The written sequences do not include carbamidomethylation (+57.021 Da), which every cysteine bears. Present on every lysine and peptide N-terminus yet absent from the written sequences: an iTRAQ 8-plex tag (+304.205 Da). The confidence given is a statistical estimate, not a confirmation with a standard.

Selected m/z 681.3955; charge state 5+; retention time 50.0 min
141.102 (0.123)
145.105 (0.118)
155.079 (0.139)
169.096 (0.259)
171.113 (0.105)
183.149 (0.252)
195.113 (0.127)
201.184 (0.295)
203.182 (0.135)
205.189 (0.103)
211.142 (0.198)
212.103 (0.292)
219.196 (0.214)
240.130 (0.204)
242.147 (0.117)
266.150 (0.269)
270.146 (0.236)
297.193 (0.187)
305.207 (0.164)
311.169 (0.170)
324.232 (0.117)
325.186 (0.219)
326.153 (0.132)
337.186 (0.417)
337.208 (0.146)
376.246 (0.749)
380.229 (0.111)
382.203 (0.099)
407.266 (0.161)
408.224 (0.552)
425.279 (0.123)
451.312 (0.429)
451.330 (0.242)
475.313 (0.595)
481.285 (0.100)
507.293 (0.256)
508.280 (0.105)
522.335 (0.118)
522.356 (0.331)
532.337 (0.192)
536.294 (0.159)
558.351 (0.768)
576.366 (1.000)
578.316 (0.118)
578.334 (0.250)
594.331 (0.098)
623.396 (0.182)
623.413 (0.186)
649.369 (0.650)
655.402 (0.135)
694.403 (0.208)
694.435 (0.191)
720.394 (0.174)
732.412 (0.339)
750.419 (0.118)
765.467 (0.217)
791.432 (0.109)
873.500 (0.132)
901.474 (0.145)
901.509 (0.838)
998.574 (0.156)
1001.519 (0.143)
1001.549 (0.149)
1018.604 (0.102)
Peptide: AVTPPMPLLTPATPGGLPPAAAVAAAAATAK (fairly high)
Calculated monoisotopic mass: 3401.9570 Da | Precursor mass error: -4.7 ppm | Bond coverage: 11 of 30 | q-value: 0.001 | Source protein: Poly(U)-binding-splicing factor PUF60 (PUF60, A0ABI7VSR7) | Position in protein: 416-446 | Protein's organism: Felis catus | Residues the ladder does not order: P4-M6, L8-P18, P19-A26
Fragment matches: 212.103 (PGG internal) | 240.130 (PAA internal) | 242.147 (AAV internal) | 305.207 (cleaved tag) | 311.169 (PAAA internal) | 325.186 (PGGL internal) | 326.153 (PPM internal) | 337.186 (PPAA internal) | 376.246 (b1) | 408.224 (PPAAA internal) | 451.312 (y1) | 475.313 (b2) | 481.285 (y8-NH3²⁺) | 522.356 (y2) | 558.351 (b3-H2O) | 576.366 (b3) | 623.396 (y3) | 649.369 (PPMPLL internal) | 655.402 (b4-H2O) | 694.403 (y13²⁺) | 694.435 (y4) | 765.467 (y5) | 901.509 (b6) | 998.574 (b7)

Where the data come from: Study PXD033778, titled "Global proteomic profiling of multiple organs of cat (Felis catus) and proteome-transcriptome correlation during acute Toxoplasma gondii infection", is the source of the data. Source organism: Felis catus. Recorded for this sample: time: 7 days post-infection. The peptides result from digestion with trypsin. Measurements were performed with TripleTOF 5600 as the instrument.